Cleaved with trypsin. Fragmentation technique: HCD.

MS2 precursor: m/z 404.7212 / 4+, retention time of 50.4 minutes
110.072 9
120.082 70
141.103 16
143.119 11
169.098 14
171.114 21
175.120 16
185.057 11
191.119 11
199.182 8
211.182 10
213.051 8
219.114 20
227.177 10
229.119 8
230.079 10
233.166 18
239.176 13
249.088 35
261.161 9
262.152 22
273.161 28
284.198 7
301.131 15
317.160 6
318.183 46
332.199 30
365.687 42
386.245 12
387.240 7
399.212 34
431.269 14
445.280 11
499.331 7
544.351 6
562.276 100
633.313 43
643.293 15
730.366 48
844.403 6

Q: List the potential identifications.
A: VAFLLLDNPAYHSR
ID confidence: confident

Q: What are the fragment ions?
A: 110.07 (immonium H) | 120.08 (immonium F) | 141.10 (int. PA-CO) | 143.12 (a2) | 169.10 (int. PA) | 171.11 (b2) | 175.12 (y1) | 191.12 (int. AF-CO) | 199.18 (int. LL-CO) | 219.11 (int. AF) | 227.18 (int. LL) | 229.12 (int. LD) | 230.08 (int. DN) | 233.17 (int. FL-CO) | 261.16 (int. FL) | 262.15 (y2) | 301.13 (int. YH) | 317.16 (y5²⁺) | 318.18 (b3) | 332.20 (int. AFL) | 365.69 (y6²⁺) | 399.21 (y3) | 431.27 (b4) | 445.28 (int. AFLL) | 544.35 (b5) | 562.28 (y4) | 633.31 (y5) | 730.37 (y6) | 844.40 (y7)

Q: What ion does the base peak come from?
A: m/z 562.276 represents y4, namely the last 4 residues (YHSR), charge 1+.